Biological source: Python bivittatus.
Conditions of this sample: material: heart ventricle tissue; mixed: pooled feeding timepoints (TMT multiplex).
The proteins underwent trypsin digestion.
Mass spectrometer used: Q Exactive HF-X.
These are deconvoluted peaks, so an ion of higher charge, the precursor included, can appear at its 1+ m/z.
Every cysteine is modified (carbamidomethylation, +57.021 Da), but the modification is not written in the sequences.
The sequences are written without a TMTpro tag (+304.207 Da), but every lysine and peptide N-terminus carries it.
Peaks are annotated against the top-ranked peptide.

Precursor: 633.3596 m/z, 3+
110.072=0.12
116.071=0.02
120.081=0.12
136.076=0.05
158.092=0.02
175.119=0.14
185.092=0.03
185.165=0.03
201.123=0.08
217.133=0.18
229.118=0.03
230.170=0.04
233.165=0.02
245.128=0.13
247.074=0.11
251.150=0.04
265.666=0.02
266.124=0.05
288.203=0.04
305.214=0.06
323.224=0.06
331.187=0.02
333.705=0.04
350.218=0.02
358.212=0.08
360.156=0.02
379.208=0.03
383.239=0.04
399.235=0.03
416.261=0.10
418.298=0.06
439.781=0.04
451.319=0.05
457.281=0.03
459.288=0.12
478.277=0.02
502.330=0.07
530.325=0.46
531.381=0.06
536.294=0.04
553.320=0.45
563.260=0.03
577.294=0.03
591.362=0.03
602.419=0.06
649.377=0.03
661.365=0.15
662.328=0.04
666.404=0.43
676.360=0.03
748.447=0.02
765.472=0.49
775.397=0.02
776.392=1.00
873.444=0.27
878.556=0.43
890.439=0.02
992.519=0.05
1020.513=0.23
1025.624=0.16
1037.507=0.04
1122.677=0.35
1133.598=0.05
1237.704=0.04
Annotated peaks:
imm. H 110.072
imm. F 120.081
y1-NH3 158.092
y1 175.119
internal-PF-CO 217.133
internal-PF 245.128
internal-MD 247.074
internal-LH 251.150
internal-HQ 266.124
y2 288.203
intact tag 305.214
y5 2+ 333.705
internal-VLH 350.218
internal-PFL 358.212
internal-DPF 360.156
internal-LHQ 379.208
y6 2+ 383.239
y3-NH3 399.235
y3 416.261
y7 2+ 439.781
internal-PFLV 457.281
b2 459.288
internal-VLHQ 478.277
a3 502.330
b3 530.325
y4-NH3 536.294
y4 553.320
y5-NH3 649.377
b4 661.365
y5 666.404
y11-NH3 2+ 676.360
y6-NH3 748.447
y6 765.472
b5 776.392
b6 873.444
y7 878.556
a7 992.519
b7 1020.513
y8 1025.624
y9 1122.677
b8 1133.598
y10 1237.704
Peptide: PGAMDPFLVLHQLR (near certain)
Theoretical neutral mass: 1897.0569 Da
Explained intensity: 88%
Backbone bonds with an ion: 12 of 13
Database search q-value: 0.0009
Termini: one end was not made by the enzyme